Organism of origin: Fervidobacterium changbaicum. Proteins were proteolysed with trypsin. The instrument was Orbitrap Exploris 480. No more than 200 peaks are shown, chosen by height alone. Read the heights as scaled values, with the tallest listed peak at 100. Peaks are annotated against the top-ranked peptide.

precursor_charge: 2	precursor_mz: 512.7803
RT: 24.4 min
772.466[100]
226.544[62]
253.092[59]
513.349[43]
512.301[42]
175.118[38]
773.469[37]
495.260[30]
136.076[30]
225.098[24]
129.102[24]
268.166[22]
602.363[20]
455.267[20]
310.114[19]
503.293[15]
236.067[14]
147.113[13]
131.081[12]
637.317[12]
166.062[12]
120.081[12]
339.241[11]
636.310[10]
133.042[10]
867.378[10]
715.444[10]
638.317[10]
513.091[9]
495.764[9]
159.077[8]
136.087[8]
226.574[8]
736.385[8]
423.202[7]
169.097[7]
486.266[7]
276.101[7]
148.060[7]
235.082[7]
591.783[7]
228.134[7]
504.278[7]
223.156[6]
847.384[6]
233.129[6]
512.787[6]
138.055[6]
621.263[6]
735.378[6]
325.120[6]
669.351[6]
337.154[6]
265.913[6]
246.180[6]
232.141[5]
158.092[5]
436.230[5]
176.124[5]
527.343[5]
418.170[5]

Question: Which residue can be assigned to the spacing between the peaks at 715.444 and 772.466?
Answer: Observed difference: 57.022. Matching residue: glycine (G). Residue mass: 57.021.

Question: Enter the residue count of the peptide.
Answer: Its length is 9 residues.

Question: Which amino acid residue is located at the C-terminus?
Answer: That is arginine (R).

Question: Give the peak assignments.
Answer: y1 = 175.118, y4 = 503.293, y5 = 602.363, y6 = 715.444, y7 = 772.466, y8^2 = 455.267, b2 = 253.092, b3 = 310.114, b4 = 423.202, y1-NH3 = 158.092, y4-NH3 = 486.266, b2-H2O = 235.082, a2 = 225.098, internal VQ = 228.134, y1+i = 176.124, y7+i = 773.469

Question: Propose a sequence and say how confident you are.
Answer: {"DHGLVQVTR": "99%"}

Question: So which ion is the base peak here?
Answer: That's y7 at m/z 772.466, in other words the last 7 residues (GLVQVTR), charge 1+.

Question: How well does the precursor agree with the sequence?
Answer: Referenced to the computed m/z of 512.7803, the error is -0.1 ppm.

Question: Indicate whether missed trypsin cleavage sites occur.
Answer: No, none.